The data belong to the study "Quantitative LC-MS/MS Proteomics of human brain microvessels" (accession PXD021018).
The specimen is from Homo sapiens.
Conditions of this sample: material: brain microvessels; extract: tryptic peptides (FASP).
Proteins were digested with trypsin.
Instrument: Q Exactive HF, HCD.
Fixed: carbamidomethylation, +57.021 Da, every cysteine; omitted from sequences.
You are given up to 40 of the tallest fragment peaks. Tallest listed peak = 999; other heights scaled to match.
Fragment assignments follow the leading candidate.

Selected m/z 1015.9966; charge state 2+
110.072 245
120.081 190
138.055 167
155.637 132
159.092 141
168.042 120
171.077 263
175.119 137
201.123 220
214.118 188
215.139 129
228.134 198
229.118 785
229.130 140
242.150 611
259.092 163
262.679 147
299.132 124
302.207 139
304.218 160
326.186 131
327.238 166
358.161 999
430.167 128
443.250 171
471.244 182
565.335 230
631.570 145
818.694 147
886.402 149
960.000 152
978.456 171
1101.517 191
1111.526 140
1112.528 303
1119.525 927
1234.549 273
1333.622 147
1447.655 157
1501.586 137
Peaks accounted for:
1119.525 → y9
1234.549 → y10 +D
1333.622 → y11 +V
1447.655 → y12 +N
229.118 → b2 +VE
358.161 → b3 +E
471.244 → b4 +I
1101.517 → y9-H2O
201.123 → a2
443.250 → a4
214.118 → int NV
228.134 → int LN
259.092 → int EE
110.072 → Imm-H
Candidates, best first:
- VEEILNVDPVQHTYSCK | 90%
Elemental formula: C88H139N23O30S
Calculated mass: 2029.9779 Da
Bond coverage: 7 of 16
Source protein: Agrin (AGRN, O00468)
Neutral mass: 2029.979 Da
Peptide ends: one end was not made by the enzyme
Residues the ladder does not order: V1-E2, P9-K17